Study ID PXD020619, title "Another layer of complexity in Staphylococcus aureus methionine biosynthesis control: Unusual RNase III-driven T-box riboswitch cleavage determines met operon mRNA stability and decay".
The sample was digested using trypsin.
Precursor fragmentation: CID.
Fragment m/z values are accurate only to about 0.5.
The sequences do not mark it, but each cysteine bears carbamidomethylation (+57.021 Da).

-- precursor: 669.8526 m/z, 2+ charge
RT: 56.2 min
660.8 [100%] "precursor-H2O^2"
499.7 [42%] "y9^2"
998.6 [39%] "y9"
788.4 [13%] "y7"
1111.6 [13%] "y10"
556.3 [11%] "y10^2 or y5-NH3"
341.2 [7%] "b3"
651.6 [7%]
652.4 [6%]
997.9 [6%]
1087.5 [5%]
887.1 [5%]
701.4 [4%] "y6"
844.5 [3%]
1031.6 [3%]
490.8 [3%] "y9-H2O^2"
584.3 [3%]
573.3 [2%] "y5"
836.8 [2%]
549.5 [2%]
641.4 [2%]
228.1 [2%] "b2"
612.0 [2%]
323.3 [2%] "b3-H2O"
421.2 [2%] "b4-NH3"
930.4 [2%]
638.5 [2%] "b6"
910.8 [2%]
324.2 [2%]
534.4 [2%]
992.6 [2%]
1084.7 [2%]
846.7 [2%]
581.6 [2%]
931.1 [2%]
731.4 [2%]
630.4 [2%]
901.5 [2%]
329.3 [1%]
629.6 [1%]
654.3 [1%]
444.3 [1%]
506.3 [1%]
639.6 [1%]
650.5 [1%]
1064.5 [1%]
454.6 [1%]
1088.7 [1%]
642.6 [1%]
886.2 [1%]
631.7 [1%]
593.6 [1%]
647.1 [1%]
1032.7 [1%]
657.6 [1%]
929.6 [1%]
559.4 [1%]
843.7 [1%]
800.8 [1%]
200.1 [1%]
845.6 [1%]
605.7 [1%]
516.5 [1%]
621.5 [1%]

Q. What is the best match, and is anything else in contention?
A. QVLPLSQEDSSK[+8.0142] - 99%